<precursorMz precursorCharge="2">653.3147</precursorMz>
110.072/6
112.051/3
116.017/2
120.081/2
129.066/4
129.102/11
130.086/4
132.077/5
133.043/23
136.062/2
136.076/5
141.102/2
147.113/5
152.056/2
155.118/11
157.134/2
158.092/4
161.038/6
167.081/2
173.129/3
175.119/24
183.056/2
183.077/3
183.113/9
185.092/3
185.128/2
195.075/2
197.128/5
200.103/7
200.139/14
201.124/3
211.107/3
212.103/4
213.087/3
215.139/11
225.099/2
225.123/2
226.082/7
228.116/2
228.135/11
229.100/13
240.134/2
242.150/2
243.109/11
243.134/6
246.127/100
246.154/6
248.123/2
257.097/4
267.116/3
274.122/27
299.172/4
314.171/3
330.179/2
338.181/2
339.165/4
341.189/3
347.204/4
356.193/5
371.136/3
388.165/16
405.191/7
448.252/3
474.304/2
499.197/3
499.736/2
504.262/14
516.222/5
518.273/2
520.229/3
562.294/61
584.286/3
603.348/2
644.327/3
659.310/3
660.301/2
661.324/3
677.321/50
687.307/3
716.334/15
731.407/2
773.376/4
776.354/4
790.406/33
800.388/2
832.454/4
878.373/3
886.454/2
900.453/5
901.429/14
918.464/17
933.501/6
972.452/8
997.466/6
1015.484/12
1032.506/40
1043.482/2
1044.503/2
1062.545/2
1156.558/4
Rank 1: C(cam)LNQLDGGTTAR
How sure: high, 99%
PTMs: carbamidomethylation on C1
Explained intensity: 63%
Bond coverage: 9 of 11
Neutral mass: 1304.615 Da
Cleavage: one end was not made by the enzyme
Peak identities: a1 (133.043), y1-NH3 (158.092), y1 (175.119), internal LN-CO (200.139), internal LN (228.135), internal QL (242.150), internal NQ (243.109), a2 (246.127), y2 (246.154), b2 (274.122), y3-NH3 (330.179), y7++ (339.165), y3 (347.204), internal LNQ (356.193), b3-NH3 (371.136), b3 (388.165), y4 (448.252), b4-NH3 (499.197), b4 (516.222), y6 (562.294), y7-H2O (659.310), y7-NH3 (660.301), y7 (677.321), y8-NH3 (773.376), y8 (790.406), y9-H2O (900.453), y9-NH3 (901.429), y9 (918.464), y10-NH3 (1015.484), y10 (1032.506)

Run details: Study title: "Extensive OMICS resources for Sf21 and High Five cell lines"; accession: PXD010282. Species in the dataset: Spodoptera frugiperda and Trichoplusia ni. Conditions of this sample: strain: Sf21; material: cells; extract: tryptic peptides, high pH reversed-phase prefractionated; method: MaxQuant Andromeda peak list, HCD FTMS. The sample was digested using trypsin. Fragment peaks have been charge-reduced to 1+ wherever their charge could be determined.